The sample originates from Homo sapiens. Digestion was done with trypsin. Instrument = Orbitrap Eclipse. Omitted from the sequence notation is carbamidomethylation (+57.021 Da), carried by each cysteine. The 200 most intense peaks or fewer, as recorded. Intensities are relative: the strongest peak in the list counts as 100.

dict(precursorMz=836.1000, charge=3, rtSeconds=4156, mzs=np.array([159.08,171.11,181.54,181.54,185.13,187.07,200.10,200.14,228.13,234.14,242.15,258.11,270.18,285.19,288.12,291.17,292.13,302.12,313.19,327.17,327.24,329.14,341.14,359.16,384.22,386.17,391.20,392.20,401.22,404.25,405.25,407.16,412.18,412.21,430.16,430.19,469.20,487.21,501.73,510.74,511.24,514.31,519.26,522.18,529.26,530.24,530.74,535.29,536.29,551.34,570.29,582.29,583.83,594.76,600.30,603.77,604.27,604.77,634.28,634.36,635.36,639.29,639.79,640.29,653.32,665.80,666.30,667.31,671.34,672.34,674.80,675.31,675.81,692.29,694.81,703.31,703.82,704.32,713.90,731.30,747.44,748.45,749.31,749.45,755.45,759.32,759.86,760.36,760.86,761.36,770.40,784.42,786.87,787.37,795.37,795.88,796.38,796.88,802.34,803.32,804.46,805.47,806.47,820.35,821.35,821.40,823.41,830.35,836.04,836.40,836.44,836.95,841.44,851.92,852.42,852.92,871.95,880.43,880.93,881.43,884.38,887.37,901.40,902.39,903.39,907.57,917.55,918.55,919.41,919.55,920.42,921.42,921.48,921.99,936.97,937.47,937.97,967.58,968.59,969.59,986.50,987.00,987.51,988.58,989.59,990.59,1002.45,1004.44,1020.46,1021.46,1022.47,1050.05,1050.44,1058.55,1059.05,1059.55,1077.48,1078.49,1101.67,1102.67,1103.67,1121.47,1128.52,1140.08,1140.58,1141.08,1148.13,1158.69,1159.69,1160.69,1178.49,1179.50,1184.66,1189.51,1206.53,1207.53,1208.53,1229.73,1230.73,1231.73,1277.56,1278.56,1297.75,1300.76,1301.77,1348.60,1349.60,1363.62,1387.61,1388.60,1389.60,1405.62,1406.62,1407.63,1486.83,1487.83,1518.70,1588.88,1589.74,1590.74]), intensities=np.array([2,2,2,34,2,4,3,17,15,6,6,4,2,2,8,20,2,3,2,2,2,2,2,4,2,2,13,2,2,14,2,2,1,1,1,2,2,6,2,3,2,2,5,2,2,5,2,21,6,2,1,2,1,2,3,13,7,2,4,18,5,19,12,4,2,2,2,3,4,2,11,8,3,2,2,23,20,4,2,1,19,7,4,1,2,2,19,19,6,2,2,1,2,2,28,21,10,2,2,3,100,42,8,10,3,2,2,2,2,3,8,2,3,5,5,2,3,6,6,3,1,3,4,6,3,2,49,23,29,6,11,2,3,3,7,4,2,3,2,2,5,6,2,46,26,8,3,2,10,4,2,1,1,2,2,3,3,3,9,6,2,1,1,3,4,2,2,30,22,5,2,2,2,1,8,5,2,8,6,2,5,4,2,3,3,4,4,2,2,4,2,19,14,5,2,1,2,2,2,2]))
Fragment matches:
* 234.14 = y2 +SK
* 291.17 = y3 +G
* 404.25 = y4 +L
* 535.29 = y5 +M
* 634.36 = y6 +V
* 747.44 = y7 +L
* 804.46 = y8 +G
* 917.55 = y9 +L
* 988.58 = y10 +A
* 1101.67 = y11 +L
* 551.34 = y11++
* 1158.69 = y12 +G
* 1229.73 = y13 +A
* 1300.76 = y14 +A
* 1486.83 = y16 +GE
* 1058.55 = y22++
* 1140.08 = y23++ +Y
* 228.13 = b2 +NL
* 391.20 = b3 +Y
* 519.26 = b4 +Q
* 634.28 = b5 +D
* 749.31 = b6 +D
* 820.35 = b7 +A
* 919.41 = b8 +V
* 1020.46 = b9 +T
* 1077.48 = b10 +G
* 1206.53 = b11 +E
* 1277.56 = b12 +A
* 1348.60 = b13 +A
* 1405.62 = b14 +G
* 1518.70 = b15 +L
* 1589.74 = b16 +A
* 1050.05 = y22-NH3++
* 731.30 = b6-H2O
* 802.34 = b7-H2O
* 803.32 = b7-NH3
* 901.40 = b8-H2O
* 902.39 = b8-NH3
* 1002.45 = b9-H2O
* 1387.61 = b14-H2O
* 1388.60 = b14-NH3
* 200.14 = a2
* 159.08 = internal-TG
* 171.11 = internal-AV
* 185.13 = internal-LA
* 187.07 = internal-DA
* 200.10 = internal-AAG
* 242.15 = internal-AGL
* 258.11 = internal-GEA
* 270.18 = internal-GLV
* 288.12 = internal-TGE
* 292.13 = internal-YQ
* 313.19 = internal-AAGL
* 329.14 = internal-GEAA
* 359.16 = internal-TGEA
* 401.22 = internal-GLVM
* 407.16 = internal-YQD
* 430.16 = internal-QDDA
* 522.18 = internal-YQDD
* 392.20 = b3 iso1
* 405.25 = y4 iso1
* 536.29 = y5 iso1
* 635.36 = y6 iso1
* 748.45 = y7 iso1
* 749.45 = y7 iso2
* 805.47 = y8 iso1
* 806.47 = y8 iso2
* 821.35 = b7 iso1
* 903.39 = b8-NH3 iso1
* 918.55 = y9 iso1
* 919.55 = y9 iso2
* 920.42 = b8 iso1
* 921.42 = b8 iso2
* 989.59 = y10 iso1
* 990.59 = y10 iso2
* 1021.46 = b9 iso1
* 1022.47 = b9 iso2
* 1059.05 = y22++ iso1
* 1059.55 = y22++ iso2
* 1078.49 = b10 iso1
* 1102.67 = y11 iso1
* 1103.67 = y11 iso2
* 1140.58 = y23++ iso1
* 1141.08 = y23++ iso2
* 1159.69 = y12 iso1
* 1160.69 = y12 iso2
* 1207.53 = b11 iso1
* 1208.53 = b11 iso2
* 1230.73 = y13 iso1
* 1231.73 = y13 iso2
* 1278.56 = b12 iso1
* 1301.77 = y14 iso1
* 1349.60 = b13 iso1
* 1389.60 = b14-NH3 iso1
* 1406.62 = b14 iso1
* 1407.63 = b14 iso2
* 1487.83 = y16 iso1
* 1590.74 = b16 iso1
Potential peptides:
1. NLYQDDAVTGEAAGLALGLVMLGSK (prob. 99%)
Elemental formula: C109H180N28O37S; Calculated monoisotopic mass: 2505.2785 Da; Precursor error: -0.1 ppm; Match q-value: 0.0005; Protein: 26S proteasome non-ATPase regulatory subunit 1 (PSMD1, Q99460); Protein's organism: Homo sapiens; Cleavage: one end was not made by the enzyme; Order not fixed by the main ion series: N1-L2, S24-K25